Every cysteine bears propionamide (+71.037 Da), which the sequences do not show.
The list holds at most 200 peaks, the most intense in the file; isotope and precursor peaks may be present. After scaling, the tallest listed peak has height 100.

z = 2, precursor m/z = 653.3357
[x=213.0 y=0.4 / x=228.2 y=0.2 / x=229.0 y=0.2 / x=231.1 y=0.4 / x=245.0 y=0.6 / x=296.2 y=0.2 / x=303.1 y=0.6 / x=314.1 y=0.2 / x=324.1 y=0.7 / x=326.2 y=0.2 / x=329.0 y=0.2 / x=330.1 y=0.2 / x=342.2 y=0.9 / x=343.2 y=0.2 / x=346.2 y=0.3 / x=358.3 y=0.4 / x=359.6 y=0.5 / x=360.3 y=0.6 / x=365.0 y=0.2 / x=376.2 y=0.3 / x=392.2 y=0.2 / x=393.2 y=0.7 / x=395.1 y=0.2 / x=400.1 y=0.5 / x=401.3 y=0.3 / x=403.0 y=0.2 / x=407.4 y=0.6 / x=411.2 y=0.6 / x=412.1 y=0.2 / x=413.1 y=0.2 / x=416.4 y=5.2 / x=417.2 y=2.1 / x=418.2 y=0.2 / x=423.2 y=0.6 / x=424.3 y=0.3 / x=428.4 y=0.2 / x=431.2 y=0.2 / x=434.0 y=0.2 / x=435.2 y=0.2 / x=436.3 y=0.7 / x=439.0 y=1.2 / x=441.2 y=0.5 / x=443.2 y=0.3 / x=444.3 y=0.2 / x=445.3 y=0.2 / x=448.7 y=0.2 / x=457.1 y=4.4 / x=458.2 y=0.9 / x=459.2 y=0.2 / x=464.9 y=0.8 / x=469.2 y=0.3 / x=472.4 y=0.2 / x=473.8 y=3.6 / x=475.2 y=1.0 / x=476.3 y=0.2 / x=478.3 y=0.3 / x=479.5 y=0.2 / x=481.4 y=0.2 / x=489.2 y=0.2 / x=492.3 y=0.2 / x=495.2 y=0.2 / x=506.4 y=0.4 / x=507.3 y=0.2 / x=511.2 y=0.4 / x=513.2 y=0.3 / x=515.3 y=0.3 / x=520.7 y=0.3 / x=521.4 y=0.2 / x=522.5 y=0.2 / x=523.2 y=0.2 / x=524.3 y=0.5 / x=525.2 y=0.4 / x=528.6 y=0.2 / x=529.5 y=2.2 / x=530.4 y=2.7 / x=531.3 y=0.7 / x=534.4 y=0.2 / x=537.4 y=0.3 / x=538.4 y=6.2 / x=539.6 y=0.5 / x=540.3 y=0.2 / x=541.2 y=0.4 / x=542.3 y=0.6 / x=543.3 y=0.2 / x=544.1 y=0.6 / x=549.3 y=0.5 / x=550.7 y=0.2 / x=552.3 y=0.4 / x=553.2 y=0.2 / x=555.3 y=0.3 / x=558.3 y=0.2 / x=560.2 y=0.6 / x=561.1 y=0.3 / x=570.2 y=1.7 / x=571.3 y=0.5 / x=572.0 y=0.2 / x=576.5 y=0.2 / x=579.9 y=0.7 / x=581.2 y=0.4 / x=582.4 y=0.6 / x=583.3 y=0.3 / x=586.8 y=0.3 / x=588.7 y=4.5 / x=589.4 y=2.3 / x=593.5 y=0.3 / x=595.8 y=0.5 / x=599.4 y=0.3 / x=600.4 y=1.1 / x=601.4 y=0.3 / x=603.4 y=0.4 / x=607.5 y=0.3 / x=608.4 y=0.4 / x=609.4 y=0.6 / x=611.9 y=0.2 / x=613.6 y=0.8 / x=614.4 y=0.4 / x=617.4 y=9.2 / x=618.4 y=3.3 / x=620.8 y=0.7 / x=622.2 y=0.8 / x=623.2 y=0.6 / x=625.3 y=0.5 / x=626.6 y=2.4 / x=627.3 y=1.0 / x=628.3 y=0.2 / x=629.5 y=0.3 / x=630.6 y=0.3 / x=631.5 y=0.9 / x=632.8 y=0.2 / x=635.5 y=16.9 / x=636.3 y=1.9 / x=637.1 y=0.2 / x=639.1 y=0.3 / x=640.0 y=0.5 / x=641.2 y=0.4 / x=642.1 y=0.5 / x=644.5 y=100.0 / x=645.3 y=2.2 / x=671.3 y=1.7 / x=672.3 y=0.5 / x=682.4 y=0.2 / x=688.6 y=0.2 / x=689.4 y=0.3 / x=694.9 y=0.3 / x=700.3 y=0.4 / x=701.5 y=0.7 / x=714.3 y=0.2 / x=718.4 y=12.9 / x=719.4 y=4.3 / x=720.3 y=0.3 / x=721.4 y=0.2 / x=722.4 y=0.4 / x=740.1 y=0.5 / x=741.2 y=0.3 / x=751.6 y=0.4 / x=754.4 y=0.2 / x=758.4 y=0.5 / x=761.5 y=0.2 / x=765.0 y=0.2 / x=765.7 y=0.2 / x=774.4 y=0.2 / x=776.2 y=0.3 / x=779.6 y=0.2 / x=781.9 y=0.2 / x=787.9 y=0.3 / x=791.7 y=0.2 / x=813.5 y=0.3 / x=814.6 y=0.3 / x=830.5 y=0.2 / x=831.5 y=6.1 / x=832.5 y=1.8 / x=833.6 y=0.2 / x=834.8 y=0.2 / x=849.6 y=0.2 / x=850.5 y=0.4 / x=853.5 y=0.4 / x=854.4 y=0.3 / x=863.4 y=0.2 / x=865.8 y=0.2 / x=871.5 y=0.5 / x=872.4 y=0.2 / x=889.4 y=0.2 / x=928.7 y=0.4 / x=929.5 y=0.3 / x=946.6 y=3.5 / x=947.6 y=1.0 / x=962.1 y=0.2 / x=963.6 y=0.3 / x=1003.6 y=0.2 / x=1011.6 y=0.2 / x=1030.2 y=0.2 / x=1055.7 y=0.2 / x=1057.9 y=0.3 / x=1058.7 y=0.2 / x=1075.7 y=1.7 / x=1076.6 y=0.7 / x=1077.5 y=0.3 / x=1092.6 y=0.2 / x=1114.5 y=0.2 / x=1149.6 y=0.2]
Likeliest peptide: ETEDLTSLNKR, probability 0.99
PTMs: none | Chemical formula: C53H92N16O22 | Calculated mass: 1304.6572 Da | Precursor error: -0.3 ppm | Backbone bonds with an ion: 7 of 10 | Measured neutral mass: 1304.657 Da | Order taken from the database: L8-R11
Peaks accounted for:
* 416.4 = y7++
* 457.1 = b4-H2O
* 458.2 = b4-H2O isotope
* 473.8 = y8++
* 529.5 = y9-H2O++
* 530.4 = y4
* 531.3 = y4 isotope
* 538.4 = y9++
* 588.7 = y10++
* 617.4 = y5
* 618.4 = y5 isotope
* 644.5 = precursor-H2O++
* 718.4 = y6
* 719.4 = y6 isotope
* 831.5 = y7
* 832.5 = y7 isotope
* 946.6 = y8
* 947.6 = y8 isotope

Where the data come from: The proteins underwent trypsin digestion. Fragment spectra were generated by CID and measured on LTQ Orbitrap Velos. Fragment m/z values are accurate only to about 0.5.